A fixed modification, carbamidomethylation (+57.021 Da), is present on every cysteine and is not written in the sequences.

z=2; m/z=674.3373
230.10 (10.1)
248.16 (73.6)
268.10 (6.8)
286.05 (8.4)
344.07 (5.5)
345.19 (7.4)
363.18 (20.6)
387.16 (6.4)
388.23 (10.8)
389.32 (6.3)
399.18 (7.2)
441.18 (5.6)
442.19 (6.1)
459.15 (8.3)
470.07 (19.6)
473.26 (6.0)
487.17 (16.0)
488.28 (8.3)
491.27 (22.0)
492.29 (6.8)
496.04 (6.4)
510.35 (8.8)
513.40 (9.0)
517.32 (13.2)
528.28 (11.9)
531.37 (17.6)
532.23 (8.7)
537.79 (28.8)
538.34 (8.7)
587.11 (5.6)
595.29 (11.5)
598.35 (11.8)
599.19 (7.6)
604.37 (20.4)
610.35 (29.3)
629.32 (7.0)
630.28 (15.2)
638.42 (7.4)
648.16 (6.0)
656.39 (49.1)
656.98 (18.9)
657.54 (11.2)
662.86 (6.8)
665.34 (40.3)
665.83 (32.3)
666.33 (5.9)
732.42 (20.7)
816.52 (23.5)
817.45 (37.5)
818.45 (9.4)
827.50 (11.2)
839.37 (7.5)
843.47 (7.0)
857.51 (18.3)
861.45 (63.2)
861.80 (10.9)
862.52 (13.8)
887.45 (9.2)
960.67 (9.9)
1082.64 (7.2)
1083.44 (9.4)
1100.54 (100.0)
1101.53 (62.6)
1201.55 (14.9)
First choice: TGDNVEQIKDTK, secure, 99%
Formula: C55H94N16O23; Error: -5.7 ppm; Explained intensity: 55%; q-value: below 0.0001; Taxon: Prymnesium parvum; Measured neutral mass: 1346.660 Da
Identified fragments: 248.16 -> y2 +TK, 363.18 -> y3 +D, 491.27 -> y4 +K, 604.37 -> y5 +I, 732.42 -> y6 +Q, 861.45 -> y7 +E, 960.67 -> y8 +V, 537.79 -> y9++ +N, 595.29 -> y10++ +D, 388.23 -> b4, 487.17 -> b5 +V, 857.51 -> b8 +EQI, 1100.54 -> b10 +KD, 1201.55 -> b11 +T, 230.10 -> y2-H2O, 345.19 -> y3-H2O, 473.26 -> y4-H2O, 843.47 -> y7-H2O, 839.37 -> b8-H2O, 1082.64 -> b10-H2O, 1083.44 -> b10-NH3, 459.15 -> a5, 665.34 -> precursor-H2O++, 492.29 -> y4 isotope, 1101.53 -> b10 isotope

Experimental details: organism=Prymnesium parvum. The sample: strain: 12B1; material: lyophilized cell pellet; extract: tryptic peptides (urea/SDS lysate). Protein cleavage by trypsin. Fragmentation: CID; instrument: Orbitrap Fusion. Fragment masses are of low resolution, good to about 0.5 m/z.